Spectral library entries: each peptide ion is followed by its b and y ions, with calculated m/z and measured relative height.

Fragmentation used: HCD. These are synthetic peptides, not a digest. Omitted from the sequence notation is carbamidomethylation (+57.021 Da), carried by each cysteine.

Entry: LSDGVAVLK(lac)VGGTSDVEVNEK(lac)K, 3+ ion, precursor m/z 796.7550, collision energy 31
* 147.113=999 [y1]
* 201.123=992 [b2]
* 347.229=567 [y2]
* 373.172=207 [b4]
* 459.251=125 [y7^2]
* 472.240=168 [b5]
* 476.271=94 [y3]
* 590.314=326 [y4]
* 639.315=132 [y11^2]
* 642.346=175 [b7]
* 689.383=506 [y5]
* 717.360=363 [y13^2]
* 755.430=227 [b8]
* 817.418=201 [y14^2]
* 818.425=731 [y6]
* 850.441=61 [b17^2]
* 917.494=41 [y7]
* 923.494=60 [y16^2]
* 1021.518=19 [b20^2]
* 1032.521=424 [y8]
* 1094.571=78 [y20^2]
* 1119.553=339 [y9]
* 1220.600=138 [y10]
* 1269.705=33 [b13]
* 1334.643=487 [y12]
* 1433.712=35 [y13]

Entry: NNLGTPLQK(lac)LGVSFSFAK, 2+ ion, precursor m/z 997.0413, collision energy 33
* 147.113=134 [y1]
* 218.150=138 [y2]
* 229.093=999 [b2]
* 342.177=494 [b3]
* 365.218=146 [y3]
* 399.199=105 [b4]
* 452.250=157 [y4]
* 500.246=86 [b5]
* 599.319=101 [y5]
* 686.351=419 [y6]
* 747.422=102 [y13^2]
* 785.419=132 [y7]
* 842.441=607 [y8]
* 955.525=416 [y9]
* 1155.641=282 [y10]
* 1283.699=158 [y11]
* 1396.783=67 [y12]
* 1493.836=745 [y13]
* 1594.884=46 [y14]
* 1651.905=187 [y15]

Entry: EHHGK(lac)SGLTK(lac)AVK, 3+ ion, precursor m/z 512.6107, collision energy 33
* 147.113=336 [y1]
* 159.113=67 [y3^2]
* 246.181=133 [y2]
* 267.109=111 [b2]
* 309.695=103 [y5^2]
* 317.218=314 [y3]
* 331.156=95 [b5^2]
* 366.237=27 [y6^2]
* 374.672=66 [b6^2]
* 403.183=149 [b7^2]
* 404.168=95 [b3]
* 459.725=46 [b8^2]
* 461.189=14 [b4]
* 510.249=21 [b9^2]
* 517.334=375 [y4]
* 610.307=50 [b10^2]
* 618.382=999 [y5]
* 635.362=64 [y11^2]
* 645.826=39 [b11^2]
* 661.305=128 [b5]
* 731.466=243 [y6]
* 748.337=27 [b6]
* 788.488=310 [y7]
* 805.359=165 [b7]
* 875.520=331 [y8]
* 918.443=39 [b8]
* 1019.490=58 [b9]
* 1132.657=16 [y10]

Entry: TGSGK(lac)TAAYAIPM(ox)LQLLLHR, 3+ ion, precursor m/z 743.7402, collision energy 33
* 159.076=149 [b2]
* 175.119=999 [y1]
* 312.178=133 [y2]
* 425.262=109 [y3]
* 503.246=145 [b5]
* 538.346=148 [y4]
* 568.834=632 [y9^2]
* 651.430=135 [y5]
* 746.368=109 [b8]
* 779.489=177 [y6]
* 892.573=276 [y7]
* 909.431=76 [b9]
* 959.521=80 [b18^2]
* 980.468=101 [b10]
* 1136.661=795 [y9]

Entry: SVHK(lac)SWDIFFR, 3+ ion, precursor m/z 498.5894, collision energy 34
* 175.119=349 [y1]
* 187.108=28 [b2]
* 235.132=20 [y3^2]
* 306.161=129 [b5^2]
* 322.187=353 [y2]
* 324.167=237 [b3]
* 399.201=27 [b6^2]
* 469.256=999 [y3]
* 524.283=211 [b4]
* 582.340=471 [y4]
* 611.315=175 [b5]
* 697.367=351 [y5]
* 797.394=28 [b6]
* 883.446=21 [y6]
* 912.421=201 [b7]
* 970.478=19 [y7]

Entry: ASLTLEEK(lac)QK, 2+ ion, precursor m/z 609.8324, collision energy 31
* 147.113=419 [y1]
* 159.076=314 [b2]
* 272.160=205 [b3]
* 275.171=123 [y2]
* 373.208=273 [b4]
* 423.732=125 [y6^2]
* 474.256=69 [y7^2]
* 475.287=330 [y3]
* 486.292=63 [b5]
* 530.798=35 [y8^2]
* 574.314=50 [y9^2]
* 604.330=424 [y4]
* 615.335=8 [b6]
* 733.373=897 [y5]
* 846.457=907 [y6]
* 947.504=999 [y7]
* 1060.589=157 [y8]
* 1072.552=2 [b9]
* 1147.620=5 [y9]

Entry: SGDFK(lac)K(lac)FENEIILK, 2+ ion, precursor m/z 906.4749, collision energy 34
* 145.061=153 [b2]
* 147.113=505 [y1]
* 260.088=867 [b3]
* 260.197=574 [y2]
* 373.281=480 [y3]
* 407.156=167 [b4]
* 486.365=200 [y4]
* 503.284=54 [y8^2]
* 607.272=416 [b5]
* 615.408=86 [y5]
* 703.401=51 [y10^2]
* 729.451=225 [y6]
* 807.388=151 [b6]
* 858.493=280 [y7]
* 1005.562=920 [y8]
* 1205.678=999 [y9]
* 1326.585=116 [b10]
* 1405.794=162 [y10]

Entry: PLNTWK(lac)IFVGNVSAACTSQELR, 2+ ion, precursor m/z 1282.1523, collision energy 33
* 175.119=659 [y1]
* 211.144=452 [b2]
* 288.203=425 [y2]
* 325.187=997 [b3]
* 426.235=999 [b4]
* 612.314=493 [b5]
* 632.336=199 [y5]
* 733.384=155 [y6]
* 812.430=667 [b6]
* 925.514=227 [b7]
* 1072.583=232 [b8]
* 1392.654=342 [y13]